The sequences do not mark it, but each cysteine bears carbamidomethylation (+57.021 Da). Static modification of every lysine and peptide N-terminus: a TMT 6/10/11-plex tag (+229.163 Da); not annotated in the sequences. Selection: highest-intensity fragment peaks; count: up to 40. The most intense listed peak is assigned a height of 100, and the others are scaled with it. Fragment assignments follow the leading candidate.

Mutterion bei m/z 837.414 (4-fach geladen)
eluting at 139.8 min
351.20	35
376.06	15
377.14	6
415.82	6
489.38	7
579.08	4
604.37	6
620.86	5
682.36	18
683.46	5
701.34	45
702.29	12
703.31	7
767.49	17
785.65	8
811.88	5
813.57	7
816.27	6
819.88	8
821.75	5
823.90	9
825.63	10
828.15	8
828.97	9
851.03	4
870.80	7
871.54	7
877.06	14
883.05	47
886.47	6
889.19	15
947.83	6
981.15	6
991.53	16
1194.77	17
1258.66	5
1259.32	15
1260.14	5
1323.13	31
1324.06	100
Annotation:
ion	m/z
y1 +K	376.06
y2 +L	489.38
y3 +D	604.37
y4 +P	701.34
y4^2+	351.20
y5^2+ +E	415.82
y14^2+	981.15
b5	682.36
b10	1258.66
b12^2+ +QF	767.49
b13^2+ +L	823.90
b19^2+	1194.77
b20^2+ +E	1259.32
b21^2+ +E	1324.06
y20^3+ or b14^2+	889.19
y4 13C	702.29
Best hit: GQPVAPYNTTQFLMDDHDQEEPDLK, probability 0.90
Modifications: only the fixed ones
Cleavages seen: 11 of 24

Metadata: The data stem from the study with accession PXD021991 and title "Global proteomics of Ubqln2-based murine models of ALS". The study's record names Homo sapiens and Mus musculus. Sample details: material: hippocampus; tmt channels: Ubqln2 knockout and wild type littermates mixed; method: TMT10-plex SPS-MS3, Orbitrap Fusion; fraction: 10. The digestion used trypsin. For these spectra the fragmentation method was CID. Fragment masses are of low resolution, good to about 0.5 m/z.